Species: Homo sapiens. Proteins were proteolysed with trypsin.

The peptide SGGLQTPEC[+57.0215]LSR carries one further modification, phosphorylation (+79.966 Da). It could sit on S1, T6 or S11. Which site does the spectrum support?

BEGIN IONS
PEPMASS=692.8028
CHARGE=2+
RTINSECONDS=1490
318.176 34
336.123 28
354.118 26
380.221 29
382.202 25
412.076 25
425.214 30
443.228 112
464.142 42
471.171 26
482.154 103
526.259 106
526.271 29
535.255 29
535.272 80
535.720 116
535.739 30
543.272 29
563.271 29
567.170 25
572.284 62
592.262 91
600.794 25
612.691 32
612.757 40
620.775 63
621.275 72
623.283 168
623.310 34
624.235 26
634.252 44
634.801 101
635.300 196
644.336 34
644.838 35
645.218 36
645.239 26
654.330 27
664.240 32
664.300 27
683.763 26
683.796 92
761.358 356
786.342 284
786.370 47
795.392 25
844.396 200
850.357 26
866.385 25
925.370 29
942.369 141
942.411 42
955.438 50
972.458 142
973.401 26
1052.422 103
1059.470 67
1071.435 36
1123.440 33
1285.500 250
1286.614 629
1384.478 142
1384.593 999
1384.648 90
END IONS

The modification lies on T6, hence SGGLQT[+79.9663]PEC[+57.0215]LSR. Judged by b5 at 443.228, y8(2+) at 535.720 and y7 at 942.369, the fit is to T6 and not to S1. The site that agrees with y4 at 535.272, y6 at 761.358 and b10 at 1123.440 is T6 and not S11.

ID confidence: 99%
Peak assignments:
| m/z | ion |
|---|---|
| 425.21 | b5-H2O |
| 443.23 | b5 |
| 526.26 | b6-H3PO4 |
| 535.27 | y4 |
| 535.72 | y8(2+) |
| 543.27 | y9-H3PO4(2+) |
| 592.26 | y9(2+) |
| 620.78 | y10(2+) |
| 621.28 | y10(2+) iso1 |
| 623.31 | b7-H3PO4 |
| 624.24 | b6 |
| 664.30 | y5 |
| 683.80 | parent-H2O(2+) |
| 761.36 | y6 |
| 844.40 | y7-H3PO4 |
| 942.37 | y7 |
| 972.46 | y8-H3PO4 |
| 1052.42 | y8-H2O |
| 1123.44 | b10 |
| 1384.59 | parent |